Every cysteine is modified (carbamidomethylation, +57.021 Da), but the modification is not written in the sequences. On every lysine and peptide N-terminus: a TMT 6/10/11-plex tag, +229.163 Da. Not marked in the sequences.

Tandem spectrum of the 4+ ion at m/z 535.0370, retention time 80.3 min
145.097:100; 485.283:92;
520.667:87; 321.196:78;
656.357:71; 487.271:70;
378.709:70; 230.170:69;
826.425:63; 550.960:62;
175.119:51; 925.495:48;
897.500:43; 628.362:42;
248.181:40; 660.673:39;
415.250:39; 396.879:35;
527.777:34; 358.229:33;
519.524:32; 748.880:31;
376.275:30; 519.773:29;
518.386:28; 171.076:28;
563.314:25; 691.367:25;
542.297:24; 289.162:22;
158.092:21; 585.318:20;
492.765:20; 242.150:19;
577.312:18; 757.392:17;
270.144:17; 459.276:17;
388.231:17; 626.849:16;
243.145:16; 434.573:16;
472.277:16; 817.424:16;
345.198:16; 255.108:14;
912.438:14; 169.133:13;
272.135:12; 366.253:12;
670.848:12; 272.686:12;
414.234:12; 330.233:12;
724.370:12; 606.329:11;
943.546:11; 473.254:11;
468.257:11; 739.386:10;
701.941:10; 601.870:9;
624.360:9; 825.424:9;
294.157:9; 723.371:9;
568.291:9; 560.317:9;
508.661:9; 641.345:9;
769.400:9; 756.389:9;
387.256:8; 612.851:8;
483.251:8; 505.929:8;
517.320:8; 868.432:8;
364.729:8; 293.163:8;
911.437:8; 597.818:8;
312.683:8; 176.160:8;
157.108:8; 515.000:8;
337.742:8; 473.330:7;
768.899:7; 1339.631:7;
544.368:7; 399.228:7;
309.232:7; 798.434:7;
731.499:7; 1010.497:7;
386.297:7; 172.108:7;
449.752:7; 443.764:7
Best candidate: QEPGREQVVEDRPVGGR, almost certain
Chemical formula: C86[13C]4H150N29[15N]O30
Calculated mass: 2136.1239 Da
Precursor error: -2.3 ppm
Cleavages seen: 14 of 16
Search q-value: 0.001
Protein: Golgi membrane protein 1 (GOLM1, Q8NBJ4)
Neutral mass: 2136.119 Da
Residues the ladder does not order: P3-G4
Peak labels:
  157.108 y1-H2O
  158.092 y1-NH3
  175.119 y1
  230.170 cleaved tag
  243.145 y5^2+
  272.135 y3-NH3
  289.162 y3
  312.683 y6-NH3^2+
  321.196 y6^2+
  330.233 a1
  358.229 b1
  378.709 y7^2+
  388.231 y4
  399.228 b5^2+
  459.276 a2
  468.257 y5-NH3
  485.283 y5
  487.271 b2
  492.765 y9^2+
  527.777 b7^2+
  542.297 y10^2+
  550.960 y15^3+
  577.312 b8^2+
  597.818 y11-NH3^2+
  606.329 y11^2+
  624.360 y6-NH3
  626.849 b9^2+
  641.345 b4
  670.848 y12^2+
  691.367 b10^2+
  739.386 y7-NH3
  748.880 b11^2+
  768.899 y14-NH3^2+
  769.400 y14-NH3^2+ iso1
  817.424 y15-NH3^2+
  868.432 y8-NH3

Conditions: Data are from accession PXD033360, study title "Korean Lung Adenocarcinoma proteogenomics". The sample was prepared from Homo sapiens. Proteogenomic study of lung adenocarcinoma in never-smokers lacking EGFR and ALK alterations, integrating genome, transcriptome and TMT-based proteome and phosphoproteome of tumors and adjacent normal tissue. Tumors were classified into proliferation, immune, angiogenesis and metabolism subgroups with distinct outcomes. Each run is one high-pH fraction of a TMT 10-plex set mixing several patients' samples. Peptides were produced with trypsin as the protease. Fragment spectra were generated by HCD and measured on Q Exactive.